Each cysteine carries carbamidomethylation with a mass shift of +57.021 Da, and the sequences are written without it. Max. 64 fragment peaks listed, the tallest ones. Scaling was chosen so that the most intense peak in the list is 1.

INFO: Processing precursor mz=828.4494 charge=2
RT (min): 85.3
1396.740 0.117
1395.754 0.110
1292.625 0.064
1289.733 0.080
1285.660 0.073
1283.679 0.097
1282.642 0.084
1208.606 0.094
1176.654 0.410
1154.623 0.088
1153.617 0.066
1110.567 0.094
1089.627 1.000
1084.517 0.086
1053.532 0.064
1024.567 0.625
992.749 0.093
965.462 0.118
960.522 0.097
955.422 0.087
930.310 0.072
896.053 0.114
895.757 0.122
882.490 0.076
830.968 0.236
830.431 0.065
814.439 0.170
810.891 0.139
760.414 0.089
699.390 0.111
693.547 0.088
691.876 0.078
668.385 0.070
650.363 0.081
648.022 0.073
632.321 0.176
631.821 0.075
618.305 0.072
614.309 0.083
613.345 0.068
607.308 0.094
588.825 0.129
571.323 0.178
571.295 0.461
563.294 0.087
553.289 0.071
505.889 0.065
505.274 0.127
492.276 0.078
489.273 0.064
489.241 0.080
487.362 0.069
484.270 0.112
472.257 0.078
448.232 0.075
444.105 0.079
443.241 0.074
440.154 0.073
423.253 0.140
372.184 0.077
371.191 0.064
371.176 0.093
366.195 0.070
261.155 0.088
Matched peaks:
* 423.25 = y3 +YLK
* 814.44 = y6 +PFF
* 1024.57 = y8 +PL
* 1153.62 = y9 +E
* 1282.64 = y10 +E
* 1395.75 = y11 +L
* 261.16 = b2 +FL
* 632.32 = b5 +LEE
* 1396.74 = b11
* 553.29 = y4-NH3
* 614.31 = b5-H2O
* 1154.62 = y9 iso1
Peptide: FLLEEPLPFFYLK
Certainty: 99%
Close rivals: none
Mods: none; Molecular formula: C86H122N14O19; Calculated monoisotopic mass: 1654.9011 Da; Explained intensity: 22%; Bonds covered: 7 of 12; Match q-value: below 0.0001

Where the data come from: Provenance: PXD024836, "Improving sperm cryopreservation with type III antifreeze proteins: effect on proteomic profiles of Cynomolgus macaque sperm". Conditions of this sample: organism: Macaca fascicularis; material: sperm. The sample was digested using trypsin. Acquired on timsTOF Pro.